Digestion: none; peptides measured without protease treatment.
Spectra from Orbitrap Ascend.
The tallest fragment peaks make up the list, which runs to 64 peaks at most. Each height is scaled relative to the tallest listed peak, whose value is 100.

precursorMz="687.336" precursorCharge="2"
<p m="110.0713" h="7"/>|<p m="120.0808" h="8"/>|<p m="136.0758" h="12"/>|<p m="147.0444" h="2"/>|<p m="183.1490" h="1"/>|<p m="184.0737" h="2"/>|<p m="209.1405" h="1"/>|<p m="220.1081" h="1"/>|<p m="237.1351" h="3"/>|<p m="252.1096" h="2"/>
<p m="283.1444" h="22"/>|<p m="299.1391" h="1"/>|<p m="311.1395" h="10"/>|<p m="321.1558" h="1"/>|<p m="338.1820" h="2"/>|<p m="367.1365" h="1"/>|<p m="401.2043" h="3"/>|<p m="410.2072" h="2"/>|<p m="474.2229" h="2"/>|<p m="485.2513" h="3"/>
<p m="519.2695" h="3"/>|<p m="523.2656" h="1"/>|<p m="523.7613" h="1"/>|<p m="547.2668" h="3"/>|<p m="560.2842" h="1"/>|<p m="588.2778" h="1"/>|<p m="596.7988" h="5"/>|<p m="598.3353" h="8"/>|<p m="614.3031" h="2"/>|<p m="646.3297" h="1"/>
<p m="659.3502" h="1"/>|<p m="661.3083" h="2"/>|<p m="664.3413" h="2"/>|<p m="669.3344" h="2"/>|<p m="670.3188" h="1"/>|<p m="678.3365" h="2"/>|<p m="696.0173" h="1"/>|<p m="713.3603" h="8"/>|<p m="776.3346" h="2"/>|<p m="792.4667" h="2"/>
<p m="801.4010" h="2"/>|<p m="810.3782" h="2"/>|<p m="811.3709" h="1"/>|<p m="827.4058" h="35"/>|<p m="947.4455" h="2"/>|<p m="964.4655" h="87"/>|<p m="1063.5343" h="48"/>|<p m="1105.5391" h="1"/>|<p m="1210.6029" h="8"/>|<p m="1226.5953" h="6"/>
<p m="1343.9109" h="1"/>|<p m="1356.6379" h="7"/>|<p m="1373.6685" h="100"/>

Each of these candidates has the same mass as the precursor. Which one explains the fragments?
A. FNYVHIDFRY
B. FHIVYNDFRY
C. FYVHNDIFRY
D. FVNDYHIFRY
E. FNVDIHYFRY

C; FYVHNDIFRY. The matched b and y ions number 6 for A, 4 for B, 14 for C, 6 for D and 4 for E.

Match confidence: 0.99
Assigned peaks: 110.07 is H immonium | 120.08 is F immonium | 136.08 is Y immonium | 209.14 is internal-VH-CO | 237.14 is internal-VH | 252.11 is internal-HN | 283.14 is a2+ | 311.14 is b2+ | 321.16 is y2-NH3+ | 338.18 is y2+ | 367.14 is internal-HND | 410.21 is b3+ | 474.22 is y7-NH3++ | 485.25 is y3+ | 519.27 is a4+ | 523.27 is y8-H2O++ | 523.76 is y8-NH3++ | 547.27 is b4+ | 596.80 is b9++ | 598.34 is y4+ | 661.31 is b5+ | 678.34 is prec-H2O++ | 713.36 is y5+ | 776.33 is b6+ | 810.38 is y6-NH3+ | 827.41 is y6+ | 947.45 is y7-NH3+ | 964.47 is y7+ | 1063.53 is y8+ | 1226.60 is y9+ | 1373.67 is prec+